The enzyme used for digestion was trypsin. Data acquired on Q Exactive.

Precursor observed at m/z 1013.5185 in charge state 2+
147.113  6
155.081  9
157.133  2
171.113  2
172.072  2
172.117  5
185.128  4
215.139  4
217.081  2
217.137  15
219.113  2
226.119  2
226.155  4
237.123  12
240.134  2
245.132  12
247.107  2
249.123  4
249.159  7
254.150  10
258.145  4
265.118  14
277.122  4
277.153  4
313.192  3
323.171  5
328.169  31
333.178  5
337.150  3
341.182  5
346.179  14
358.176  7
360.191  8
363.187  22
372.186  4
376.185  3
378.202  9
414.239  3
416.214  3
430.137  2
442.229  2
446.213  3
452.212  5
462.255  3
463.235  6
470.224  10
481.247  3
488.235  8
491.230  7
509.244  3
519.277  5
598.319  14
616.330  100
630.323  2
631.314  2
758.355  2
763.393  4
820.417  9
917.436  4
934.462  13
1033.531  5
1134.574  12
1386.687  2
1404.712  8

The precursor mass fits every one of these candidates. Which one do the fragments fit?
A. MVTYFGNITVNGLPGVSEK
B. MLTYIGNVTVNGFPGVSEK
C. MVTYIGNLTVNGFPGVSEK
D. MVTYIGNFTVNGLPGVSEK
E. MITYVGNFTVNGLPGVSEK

The answer is B, MLTYIGNVTVNGFPGVSEK. How many b and y ions match? 5 for A, 14 for B, 10 for C, 5 for D and 8 for E.

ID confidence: firm
Explained peaks:
| m/z | ion |
|---|---|
| 147.113 | y1 |
| 155.081 | int. PG |
| 171.113 | int. IG |
| 172.072 | int. GN |
| 215.139 | int. LT |
| 217.081 | int. SE |
| 217.137 | a2 |
| 237.123 | int. TY-CO |
| 245.132 | b2 |
| 247.107 | int. TY-H2O |
| 249.159 | int. YI-CO |
| 254.150 | int. PGV |
| 258.145 | y2-H2O |
| 265.118 | int. TY |
| 277.153 | int. YI |
| 328.169 | b3-H2O |
| 341.182 | int. PGVS |
| 346.179 | b3 |
| 360.191 | int. LTY-H2O |
| 363.187 | y3 |
| 372.186 | int. GNVT |
| 378.202 | int. LTY |
| 462.255 | y4 |
| 470.224 | int. PGVSE |
| 481.247 | a4 |
| 491.230 | b4-H2O |
| 509.244 | b4 |
| 519.277 | y5 |
| 598.319 | y6-H2O |
| 616.330 | y6 |
| 763.393 | y7 |
| 820.417 | y8 |
| 917.436 | y9-NH3 |
| 934.462 | y9 |
| 1033.531 | y10 |
| 1134.574 | y11 |
| 1404.712 | y14 |